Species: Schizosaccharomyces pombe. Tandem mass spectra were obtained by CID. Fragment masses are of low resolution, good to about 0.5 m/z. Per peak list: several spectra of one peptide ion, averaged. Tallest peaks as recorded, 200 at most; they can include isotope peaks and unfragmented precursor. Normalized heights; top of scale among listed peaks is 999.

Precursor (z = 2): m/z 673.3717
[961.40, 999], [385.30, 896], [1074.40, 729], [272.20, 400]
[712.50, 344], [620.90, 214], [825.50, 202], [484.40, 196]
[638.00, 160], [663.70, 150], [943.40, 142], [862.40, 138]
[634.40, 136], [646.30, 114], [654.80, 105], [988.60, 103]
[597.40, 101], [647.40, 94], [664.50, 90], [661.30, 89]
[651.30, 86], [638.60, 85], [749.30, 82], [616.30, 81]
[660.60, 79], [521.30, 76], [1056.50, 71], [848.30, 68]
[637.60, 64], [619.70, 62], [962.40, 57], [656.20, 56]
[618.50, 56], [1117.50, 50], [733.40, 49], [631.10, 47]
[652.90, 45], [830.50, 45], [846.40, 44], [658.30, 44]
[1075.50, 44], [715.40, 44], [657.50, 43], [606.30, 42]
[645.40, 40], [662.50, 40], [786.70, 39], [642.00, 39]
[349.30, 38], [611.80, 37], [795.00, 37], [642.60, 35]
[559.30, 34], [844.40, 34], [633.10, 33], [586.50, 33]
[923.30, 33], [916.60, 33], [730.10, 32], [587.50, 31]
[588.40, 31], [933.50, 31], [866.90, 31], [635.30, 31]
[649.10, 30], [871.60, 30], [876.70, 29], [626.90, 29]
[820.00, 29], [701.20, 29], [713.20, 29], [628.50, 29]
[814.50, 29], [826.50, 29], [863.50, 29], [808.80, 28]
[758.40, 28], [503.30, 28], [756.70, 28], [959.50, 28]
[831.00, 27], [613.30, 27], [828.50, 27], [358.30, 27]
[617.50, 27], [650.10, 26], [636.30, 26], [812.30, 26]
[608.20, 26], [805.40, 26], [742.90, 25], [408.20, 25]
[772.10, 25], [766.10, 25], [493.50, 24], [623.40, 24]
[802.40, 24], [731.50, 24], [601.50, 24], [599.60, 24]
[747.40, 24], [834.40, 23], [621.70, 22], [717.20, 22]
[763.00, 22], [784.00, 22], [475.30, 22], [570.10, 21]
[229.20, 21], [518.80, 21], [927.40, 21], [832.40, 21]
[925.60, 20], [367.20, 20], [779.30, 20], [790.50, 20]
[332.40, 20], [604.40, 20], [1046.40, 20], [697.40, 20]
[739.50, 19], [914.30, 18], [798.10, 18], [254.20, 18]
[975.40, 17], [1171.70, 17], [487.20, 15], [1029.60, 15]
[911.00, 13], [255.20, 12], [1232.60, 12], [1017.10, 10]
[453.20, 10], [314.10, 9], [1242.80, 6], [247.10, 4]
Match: LDEYIDLVIPR
Confidence: secure, 99%
Formula: C62H100N14O19
Calculated monoisotopic mass: 1344.7289 Da
Explained intensity: 54%
Bonds covered: 8 of 10
Protein: Probable gamma-glutamyl phosphate reductase (pro1, Q9UT44)
Species: Schizosaccharomyces pombe
Ions assigned:
mz,ion
229.20,b2
272.20,y2
367.20,y3-H2O
385.30,y3
484.40,y4
503.30,b4-H2O
521.30,b4
597.40,y5
616.30,b5-H2O
634.40,b5
635.30,b5 isotope
712.50,y6
749.30,b6
825.50,y7
826.50,y7 isotope
844.40,b7-H2O
862.40,b7
863.50,b7 isotope
943.40,b8-H2O
961.40,b8
962.40,b8 isotope
988.60,y8
1074.40,b9
1075.50,b9 isotope